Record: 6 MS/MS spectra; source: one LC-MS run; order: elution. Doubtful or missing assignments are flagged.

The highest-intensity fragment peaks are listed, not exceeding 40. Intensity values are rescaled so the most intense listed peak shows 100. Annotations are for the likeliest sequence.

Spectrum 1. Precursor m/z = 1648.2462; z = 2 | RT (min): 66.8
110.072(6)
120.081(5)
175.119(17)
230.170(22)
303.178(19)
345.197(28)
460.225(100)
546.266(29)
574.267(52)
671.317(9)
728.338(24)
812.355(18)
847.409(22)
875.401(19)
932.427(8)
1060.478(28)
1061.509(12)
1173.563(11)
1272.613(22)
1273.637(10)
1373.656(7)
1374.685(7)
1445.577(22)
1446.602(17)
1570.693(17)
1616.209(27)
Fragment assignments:
y1 +R: 175.119
y2 +Q: 303.178
y4 +NE: 546.266
y6 +HE: 812.355
b1 +(+229.16)-D: 345.197
b2 +D: 460.225
b3 +N: 574.267
b4 +P: 671.317
b5 +G: 728.338
b6 +F: 875.401
b7 +G: 932.427
b8 +Q: 1060.478
b9 +L: 1173.563
a6: 847.409
Imm-H: 110.072
Imm-F: 120.081
intact tag: 230.170
Rank 1: (+229.16)-DDNPGFGQLVTPEADAM(+15.99)C(+57.02)TAFHENEQR via the M+1 peak
Match confidence: fairly high
Other candidates: (+229.16)-DDNPGFGQLVTP(+15.99)EADAMC(+57.02)TAFHENEQR via the M+1 peak (very low)
The peaks do not settle the modification site.
Chemical formula: C135[13C]4H209N38[15N]O50S2

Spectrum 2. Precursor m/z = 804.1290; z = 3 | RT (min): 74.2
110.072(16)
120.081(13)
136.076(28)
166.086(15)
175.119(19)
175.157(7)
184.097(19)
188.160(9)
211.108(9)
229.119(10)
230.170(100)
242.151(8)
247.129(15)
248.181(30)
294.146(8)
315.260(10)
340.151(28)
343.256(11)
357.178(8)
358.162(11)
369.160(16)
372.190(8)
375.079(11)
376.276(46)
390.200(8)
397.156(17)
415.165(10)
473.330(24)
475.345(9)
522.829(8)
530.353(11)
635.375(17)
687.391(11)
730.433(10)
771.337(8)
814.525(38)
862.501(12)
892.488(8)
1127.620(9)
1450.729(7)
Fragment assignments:
y1 +R: 175.119
y8: 892.488
y13²⁺: 862.501
b1 +(+229.16)-I: 343.256
b4 +QTD: 687.391
b5²⁺ +K(+229.16): 522.829
a1: 315.260
Imm-Y: 136.076
intact tag: 230.170
Rank 1: (+229.16)-IQTDK(+229.16)PIYTPGSTVLYR
Match confidence: medium

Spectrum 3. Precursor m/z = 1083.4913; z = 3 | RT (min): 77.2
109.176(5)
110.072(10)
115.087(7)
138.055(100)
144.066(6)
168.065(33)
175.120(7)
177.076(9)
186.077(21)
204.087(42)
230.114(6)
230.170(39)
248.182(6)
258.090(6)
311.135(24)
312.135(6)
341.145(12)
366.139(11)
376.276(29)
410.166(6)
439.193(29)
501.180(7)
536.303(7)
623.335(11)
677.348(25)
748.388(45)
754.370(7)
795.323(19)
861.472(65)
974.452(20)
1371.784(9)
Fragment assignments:
y1 +K(+229.16): 376.276
y2 +C(+57.02): 536.303
y3 +S: 623.335
y4 +M: 754.370
y6 +GY: 974.452
y11²⁺: 795.323
b4: 677.348
b5 +A: 748.388
b6 +I: 861.472
int(PDQ): 341.145
intact tag: 230.170
Rank 1: (+229.16)-SC(+57.02)VTAIPDQC(+57.02)SPLPC(+57.02)NEDGYMSC(+57.02)K(+229.16) via the M+1 peak
Match confidence: medium
Other candidates: (+229.16)-SC(+57.02)VTAIPDQ(+0.98)C(+57.02)SPLPC(+57.02)NEDGYMSC(+57.02)K(+229.16) (very low)
The extra dalton could be deamidation or an isotope peak.

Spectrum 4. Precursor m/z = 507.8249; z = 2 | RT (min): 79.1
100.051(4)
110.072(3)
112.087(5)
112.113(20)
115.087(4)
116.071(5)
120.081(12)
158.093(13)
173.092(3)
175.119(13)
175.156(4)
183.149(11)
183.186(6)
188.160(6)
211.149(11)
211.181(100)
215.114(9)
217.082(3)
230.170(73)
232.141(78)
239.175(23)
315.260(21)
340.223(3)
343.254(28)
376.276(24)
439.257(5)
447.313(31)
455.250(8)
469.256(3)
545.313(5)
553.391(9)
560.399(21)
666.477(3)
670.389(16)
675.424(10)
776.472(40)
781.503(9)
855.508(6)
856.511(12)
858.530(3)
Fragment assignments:
y1 +R: 175.119
y2 +G: 232.141
b3 +(+229.16)-PLL: 553.391
b5 +VE: 781.503
y1-NH3: 158.093
y2-NH3: 215.114
Imm-R-NH3: 112.087
intact tag: 230.170
Rank 1: (+229.16)-PLLVEGR via the M+2 peak
Match confidence: low
Other candidates: (+229.16)-PLIVEGR via the M+2 peak (low); (+229.16)-LPLVEGR via the M+2 peak (very low)

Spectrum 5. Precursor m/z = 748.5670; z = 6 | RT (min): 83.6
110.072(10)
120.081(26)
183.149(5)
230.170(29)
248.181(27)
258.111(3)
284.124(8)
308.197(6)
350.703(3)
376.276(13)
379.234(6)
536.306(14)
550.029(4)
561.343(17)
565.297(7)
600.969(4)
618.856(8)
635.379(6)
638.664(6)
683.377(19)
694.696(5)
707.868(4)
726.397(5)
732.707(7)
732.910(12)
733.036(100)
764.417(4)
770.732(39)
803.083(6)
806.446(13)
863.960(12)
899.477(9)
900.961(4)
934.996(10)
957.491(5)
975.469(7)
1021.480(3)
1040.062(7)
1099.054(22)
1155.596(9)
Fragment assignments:
y1 +K(+229.16): 376.276
b4²⁺: 350.703
Imm-H: 110.072
Imm-F: 120.081
intact tag: 230.170
Rank 1: (+229.16)-SFVHLEPMPHELPC(+57.02)GQTQTVQAHYILNGHALEMLK(+229.16) via the M+2 peak
Match confidence: low
Other candidates: (+229.16)-SFVHLEPMPHELPC(+57.02)GQTQTVQAHYILN(+0.98)GHALEMLK(+229.16) via the M+1 peak (very low); (+229.16)-IQHGTHPAIHDILALREC(+57.02)FSNHPLGMNQLHALQMK(+229.16) (very low)

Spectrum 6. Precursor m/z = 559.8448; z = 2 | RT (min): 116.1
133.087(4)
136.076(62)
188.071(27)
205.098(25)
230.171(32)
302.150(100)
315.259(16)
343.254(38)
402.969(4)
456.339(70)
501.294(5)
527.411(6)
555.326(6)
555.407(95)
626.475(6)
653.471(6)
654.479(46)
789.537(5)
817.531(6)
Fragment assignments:
y1 +W: 205.098
y2 +P: 302.150
b1 +(+229.16)-L: 343.254
b2 +L: 456.339
b3 +V: 555.407
b4 +V: 654.479
a1: 315.259
a3: 527.411
Imm-Y: 136.076
intact tag: 230.171
Rank 1: (+229.16)-LLVVYPW
Match confidence: high
Chemical formula: C55[13C]4H88N9[15N]O11 | Precursor error: +1.1 ppm

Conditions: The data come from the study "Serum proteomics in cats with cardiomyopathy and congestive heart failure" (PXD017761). Origin (species): Felis catus. The study looks for serum protein biomarkers of feline primary cardiomyopathy with congestive heart failure. Serum from cats with cardiomyopathy and congestive heart failure, cats with asymptomatic cardiomyopathy and healthy cats was compared by TMT-based quantitative proteomics. Each run is a TMT sixplex pool of five samples plus a pooled internal standard. The sample: material: serum. Proteolysis: trypsin. Instrument = Q Exactive.